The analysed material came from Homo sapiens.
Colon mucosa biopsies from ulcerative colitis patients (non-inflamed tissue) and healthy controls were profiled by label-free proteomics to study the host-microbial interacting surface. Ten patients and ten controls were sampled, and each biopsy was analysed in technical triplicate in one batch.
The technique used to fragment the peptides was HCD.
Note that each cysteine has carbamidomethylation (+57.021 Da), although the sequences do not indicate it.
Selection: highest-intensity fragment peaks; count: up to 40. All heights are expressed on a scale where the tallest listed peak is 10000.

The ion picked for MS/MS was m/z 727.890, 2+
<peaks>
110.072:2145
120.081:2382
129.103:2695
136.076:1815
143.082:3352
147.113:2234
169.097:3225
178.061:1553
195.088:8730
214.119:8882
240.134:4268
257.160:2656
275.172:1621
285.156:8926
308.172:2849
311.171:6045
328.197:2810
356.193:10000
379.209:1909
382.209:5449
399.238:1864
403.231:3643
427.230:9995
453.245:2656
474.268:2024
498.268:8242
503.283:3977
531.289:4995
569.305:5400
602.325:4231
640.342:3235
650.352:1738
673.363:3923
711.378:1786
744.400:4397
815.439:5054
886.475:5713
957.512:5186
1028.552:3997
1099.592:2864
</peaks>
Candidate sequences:
  AAAAAAAAAAAAAGAGAGAK (prob. 99%)
Elemental formula: C60H103N21O21
Theoretical neutral mass: 1453.7637 Da
Share of listed intensity explained: 71%
Backbone bonds with an ion: 16 of 19
Protein's organism: Homo sapiens
Neutral mass: 1453.765 Da
Residues the ladder does not order: G16-A17, G18-A19
Assignments:
<peaks>
110.072:2145 unknown
120.081:2382 unknown
129.103:2695 y1-H2O
136.076:1815 unknown
143.082:3352 b2
147.113:2234 y1
169.097:3225 unknown
178.061:1553 unknown
195.088:8730 unknown
214.119:8882 b3
240.134:4268 unknown
257.160:2656 y3-H2O
275.172:1621 y3
285.156:8926 b4
308.172:2849 unknown
311.171:6045 unknown
328.197:2810 y4-H2O
356.193:10000 b5
379.209:1909 unknown
382.209:5449 unknown
399.238:1864 a6
403.231:3643 y5
427.230:9995 b6
453.245:2656 unknown
474.268:2024 y6
498.268:8242 b7
503.283:3977 unknown
531.289:4995 y7
569.305:5400 b8
602.325:4231 y8
640.342:3235 b9
650.352:1738 unknown
673.363:3923 y9
711.378:1786 b10
744.400:4397 y10
815.439:5054 y11
886.475:5713 y12
957.512:5186 y13
1028.552:3997 y14
1099.592:2864 y15
</peaks>